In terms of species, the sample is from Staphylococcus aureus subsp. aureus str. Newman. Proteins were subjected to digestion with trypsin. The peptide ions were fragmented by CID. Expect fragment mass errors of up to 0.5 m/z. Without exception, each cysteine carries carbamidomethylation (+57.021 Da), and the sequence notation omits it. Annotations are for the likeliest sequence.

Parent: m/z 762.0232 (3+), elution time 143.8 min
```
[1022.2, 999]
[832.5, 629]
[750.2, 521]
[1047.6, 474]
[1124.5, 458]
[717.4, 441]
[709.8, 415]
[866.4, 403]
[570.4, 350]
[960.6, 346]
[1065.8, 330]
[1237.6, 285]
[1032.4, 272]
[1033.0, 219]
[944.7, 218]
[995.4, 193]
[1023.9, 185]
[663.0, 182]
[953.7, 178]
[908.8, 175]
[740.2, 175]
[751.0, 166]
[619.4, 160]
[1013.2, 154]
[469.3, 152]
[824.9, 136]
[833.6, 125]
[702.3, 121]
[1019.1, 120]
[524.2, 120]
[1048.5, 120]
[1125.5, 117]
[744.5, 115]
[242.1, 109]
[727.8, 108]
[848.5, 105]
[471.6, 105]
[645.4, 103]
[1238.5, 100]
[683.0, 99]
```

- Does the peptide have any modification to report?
  Yes; a heavy SILAC label on K20.

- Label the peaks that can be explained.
  242.1  y2
469.3  y4
524.2  y9^2
570.4  y5
619.4  b11^2
645.4  y11^2
663.0  b12^2
709.8  y12^2
717.4  y6
824.9  y14^2
832.5  y7
833.6  y7 isotope
866.4  b8
908.8  b16^2
944.7  y16-H2O^2
953.7  y16^2
960.6  y8
995.4  b9
1013.2  b18-H2O^2
1022.2  b18^2
1032.4  y18^2
1047.6  y9
1048.5  y9 isotope
1065.8  b19^2
1124.5  b10
1125.5  b10 isotope
1237.6  b11
1238.5  b11 isotope

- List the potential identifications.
  * GYSAEQMVEELSQDFTNISK(+8), 99%